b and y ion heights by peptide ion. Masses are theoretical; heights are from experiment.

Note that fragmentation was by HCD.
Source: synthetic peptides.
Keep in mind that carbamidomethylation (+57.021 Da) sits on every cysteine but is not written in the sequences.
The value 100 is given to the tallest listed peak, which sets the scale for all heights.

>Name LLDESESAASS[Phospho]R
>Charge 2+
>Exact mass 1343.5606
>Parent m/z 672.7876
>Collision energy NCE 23
- 175.119 -> 4 <y1>
- 227.175 -> 57 <b2>
- 342.117 -> 4 <y2>
- 342.202 -> 30 <b3>
- 429.149 -> 10 <y3>
- 471.245 -> 21 <b4>
- 500.186 -> 23 <y4>
- 558.277 -> 10 <b5>
- 559.703 -> 12 <y10(2+)>
- 571.224 -> 16 <y5>
- 616.246 -> 11 <y11(2+)>
- 658.256 -> 34 <y6>
- 687.320 -> 10 <b6>
- 774.352 -> 6 <b7>
- 787.298 -> 18 <y7>
- 845.389 -> 7 <b8>
- 874.330 -> 53 <y8>
- 916.426 -> 8 <b9>
- 1003.373 -> 19 <y9>
- 1118.400 -> 100 <y10>
- 1231.484 -> 4 <y11>
//

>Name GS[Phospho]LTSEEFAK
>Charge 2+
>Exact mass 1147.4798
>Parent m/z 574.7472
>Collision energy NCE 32
- 147.113 -> 16 <y1>
- 218.150 -> 14 <y2>
- 225.027 -> 2 <b2>
- 365.218 -> 15 <y3>
- 494.261 -> 12 <y4>
- 623.304 -> 12 <y5>
- 710.336 -> 60 <y6>
- 811.383 -> 100 <y7>
- 924.467 -> 3 <y8>
//

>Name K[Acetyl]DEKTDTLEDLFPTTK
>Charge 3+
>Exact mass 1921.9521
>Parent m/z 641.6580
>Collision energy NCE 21
- 147.113 -> 3 <y1>
- 248.160 -> 2 <y2>
- 286.140 -> 3 <b2>
- 349.208 -> 3 <y3>
- 353.710 -> 2 <y6(2+)>
- 380.180 -> 3 <b6(2+)>
- 430.703 -> 14 <b7(2+)>
- 446.261 -> 48 <y4>
- 475.745 -> 8 <y8(2+)>
- 487.245 -> 27 <b8(2+)>
- 532.287 -> 7 <y9(2+)>
- 543.277 -> 3 <b4>
- 551.767 -> 48 <b9(2+)>
- 582.811 -> 2 <y10(2+)>
- 593.329 -> 55 <y5>
- 609.280 -> 100 <b10(2+)>
- 665.822 -> 33 <b11(2+)>
- 706.413 -> 20 <y6>
- 739.357 -> 14 <b12(2+)>
- 759.352 -> 5 <b6>
- 787.883 -> 2 <b13(2+)>
- 819.417 -> 5 <y14(2+)>
- 821.440 -> 61 <y7>
- 860.400 -> 30 <b7>
- 876.931 -> 4 <y15(2+)>
- 950.483 -> 50 <y8>
- 973.484 -> 22 <b8>
- 1063.567 -> 3 <y9>
- 1102.526 -> 4 <b9>
- 1217.553 -> 11 <b10>
- 1330.637 -> 3 <b11>
//